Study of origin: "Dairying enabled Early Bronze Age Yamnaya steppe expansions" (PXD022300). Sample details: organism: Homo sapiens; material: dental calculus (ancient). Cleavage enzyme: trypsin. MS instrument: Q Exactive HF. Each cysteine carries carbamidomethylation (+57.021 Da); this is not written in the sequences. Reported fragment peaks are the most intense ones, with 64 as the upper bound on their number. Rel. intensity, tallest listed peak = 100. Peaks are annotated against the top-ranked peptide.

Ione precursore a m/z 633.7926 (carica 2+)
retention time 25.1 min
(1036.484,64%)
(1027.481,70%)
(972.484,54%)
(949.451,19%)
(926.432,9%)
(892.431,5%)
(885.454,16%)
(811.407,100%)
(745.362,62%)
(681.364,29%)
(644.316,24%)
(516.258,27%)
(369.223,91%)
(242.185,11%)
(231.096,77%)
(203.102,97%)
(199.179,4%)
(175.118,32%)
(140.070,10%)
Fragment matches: y1 175.118, y3 369.223, y4 516.258, y5 644.316, y6 745.362, y7 892.431, y8 949.451, y9 1036.484, b2 231.096, y6-64 681.364, y8-64 885.454, y9-64 972.484, a2 203.102
Call: TESGFTQM(+15.99)PPR
Reliability: high, 99%
Modified residues: oxidation on M8
Monoisotopic mass: 1265.5710 Da
Matched intensity: 74%
Precursor neutral mass: 1265.571 Da